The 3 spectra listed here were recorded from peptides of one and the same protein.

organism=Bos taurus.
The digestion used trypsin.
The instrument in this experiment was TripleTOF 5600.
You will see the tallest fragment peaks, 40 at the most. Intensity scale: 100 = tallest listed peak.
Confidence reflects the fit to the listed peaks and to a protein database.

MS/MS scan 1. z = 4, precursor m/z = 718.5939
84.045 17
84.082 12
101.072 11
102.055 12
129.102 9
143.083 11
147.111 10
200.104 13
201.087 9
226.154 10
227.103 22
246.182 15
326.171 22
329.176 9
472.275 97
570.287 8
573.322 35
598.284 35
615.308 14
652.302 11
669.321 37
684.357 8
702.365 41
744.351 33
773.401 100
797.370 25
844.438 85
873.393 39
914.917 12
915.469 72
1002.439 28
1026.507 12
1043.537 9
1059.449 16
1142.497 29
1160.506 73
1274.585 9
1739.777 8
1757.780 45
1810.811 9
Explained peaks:
mz,ion
147.11,y1
246.18,y2
472.28,y4
573.32,y5
702.37,y6
773.40,y7
844.44,y8
915.47,y9
1043.54,y10
615.31,b7
744.35,b8
873.39,b9
1002.44,b10
1059.45,b11
1160.51,b12
1757.78,b17
914.92,b18^2
129.10,y1-18
684.36,y6-18
1026.51,y10-17
598.28,b7-17
1142.50,b12-18
1739.78,b17-18
1810.81,b18-18
200.10,internal AQ
201.09,internal AE
226.15,internal PK
227.10,internal PE
326.17,internal PEV
669.32,internal PKENEA
84.05,immonium E-18
101.07,immonium Q
102.06,immonium E
Top candidate: KAEGAGTEEEGTPKENEAQAAAETPEVK
Est. probability: 99%

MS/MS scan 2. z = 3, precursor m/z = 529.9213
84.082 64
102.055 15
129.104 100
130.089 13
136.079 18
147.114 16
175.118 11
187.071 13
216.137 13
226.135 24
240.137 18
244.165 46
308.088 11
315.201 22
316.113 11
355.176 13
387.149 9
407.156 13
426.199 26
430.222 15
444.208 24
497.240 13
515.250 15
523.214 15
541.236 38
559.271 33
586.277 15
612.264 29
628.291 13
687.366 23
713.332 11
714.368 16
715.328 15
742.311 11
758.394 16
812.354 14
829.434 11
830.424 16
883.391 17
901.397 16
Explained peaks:
mz,ion
147.11,y1
244.17,y2
315.20,y3
430.22,y4
559.27,y5
687.37,y6
758.39,y7
829.43,y8
187.07,b2
316.11,b3
444.21,b4
901.40,b9
515.25,b10^2
426.20,b4-18
612.26,b6-18
812.35,b8-18
883.39,b9-18
102.06,a1
387.15,internal DAEA
Top candidate: EGEKDAEAAKEDAPK
Est. probability: 99%

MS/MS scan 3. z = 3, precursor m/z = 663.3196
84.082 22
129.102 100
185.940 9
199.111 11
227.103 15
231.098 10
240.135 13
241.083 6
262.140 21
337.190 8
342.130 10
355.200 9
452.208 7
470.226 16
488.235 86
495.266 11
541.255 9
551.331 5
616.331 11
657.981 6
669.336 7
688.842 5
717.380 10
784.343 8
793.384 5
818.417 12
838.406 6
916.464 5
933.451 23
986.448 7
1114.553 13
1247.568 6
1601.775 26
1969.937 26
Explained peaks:
mz,ion
262.14,y2
488.24,y4
616.33,y5
717.38,y6
818.42,y7
933.45,y8
1247.57,y11
1601.78,y14
129.10,y1-18
470.23,y4-18
241.08,b2-18
231.10,a2
227.10,internal PE
337.19,internal EKP-18
342.13,internal PED
355.20,internal EKP
84.08,immonium K-17
Top candidate: EEKPEKDAQDTTKPEDK
Est. probability: 99%

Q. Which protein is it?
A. Brain acid soluble protein 1 (BASP1, P80724).

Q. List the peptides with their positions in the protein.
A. KAEGAGTEEEGTPKENEAQAAAETPEVK (25-52), EEKPEKDAQDTTKPEDK (56-72), EGEKDAEAAKEDAPK (73-87).

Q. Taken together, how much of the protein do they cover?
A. 26% of the protein: 60 of 227 residues.